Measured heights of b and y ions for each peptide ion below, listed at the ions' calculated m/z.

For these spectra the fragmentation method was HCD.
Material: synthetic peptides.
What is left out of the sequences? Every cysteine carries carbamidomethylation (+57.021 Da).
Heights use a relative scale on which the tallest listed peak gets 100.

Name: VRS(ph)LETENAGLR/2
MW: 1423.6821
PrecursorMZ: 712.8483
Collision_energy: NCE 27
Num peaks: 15
175.1190 53 y1
256.1768 62 b2
345.2245 16 y3
416.2616 13 y4
423.1752 53 b3
530.3045 55 y5
659.3471 23 y6
665.3018 59 b5
760.3948 97 y7
889.4374 81 y8
895.3921 24 b7
1002.5214 100 y9
1009.4350 14 b8
1169.5198 37 y10
1250.5776 27 b11

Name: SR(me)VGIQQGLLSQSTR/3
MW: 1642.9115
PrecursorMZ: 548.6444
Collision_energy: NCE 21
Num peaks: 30
175.1190 3 y1
276.1666 5 y2
289.6483 6 y5++
328.1979 14 b6++
346.1903 18 y6++
363.1987 13 y3
392.2272 18 b7++
402.7323 6 y7++
420.7379 45 b8++
431.2431 4 y8++
477.2800 74 b9++
491.2572 20 y4
495.2724 11 y9++
527.3300 11 b5
533.8220 47 b10++
559.3016 3 y10++
577.3380 14 b11++
578.2892 100 y5
641.3673 4 b12++
655.3886 17 b6
684.8834 5 b13++
691.3734 91 y6
693.8886 1 y13++
783.4471 7 b7
804.4574 14 y7
840.4686 25 b8
861.4789 33 y8
953.5527 24 b9
989.5374 11 y9
1066.6367 3 b10

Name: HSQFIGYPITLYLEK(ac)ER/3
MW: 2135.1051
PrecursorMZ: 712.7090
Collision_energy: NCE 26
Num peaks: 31
175.1190 6 y1
304.1616 7 y2
335.6690 4 b6++
353.1568 1 b3
358.7005 4 y5++
417.2007 17 b7++
440.2322 7 y6++
465.7271 23 b8++
474.2671 17 y3
496.7742 4 y7++
500.2252 3 b4
522.2691 5 b9++
547.2980 4 y8++
572.7929 23 b10++
603.3097 46 y4
613.3093 10 b5
629.3350 2 b11++
652.3665 17 y10++
670.3307 30 b6
710.8666 4 b12++
716.3937 55 y5
833.3940 100 b7
879.4570 83 y6
992.5411 28 y7
1043.5309 19 b9
1093.5887 54 y8
1144.5786 13 b10
1206.6729 7 y9
1257.6626 13 b11
1303.7256 8 y10
1420.7260 4 b12

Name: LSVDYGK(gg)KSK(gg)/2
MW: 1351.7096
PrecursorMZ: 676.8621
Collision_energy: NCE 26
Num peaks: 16
201.1234 29 b2
261.1557 25 y1
348.1878 22 y2
415.2187 42 b4
469.7563 20 y6++
476.2827 32 y3
527.2698 46 y7++
576.8040 100 y8++
620.3200 73 y9++
718.4206 23 y4
775.4421 95 y5
877.4414 23 b7
938.5054 65 y6
1053.5323 89 y7
1092.5684 15 b9
1152.6007 12 y8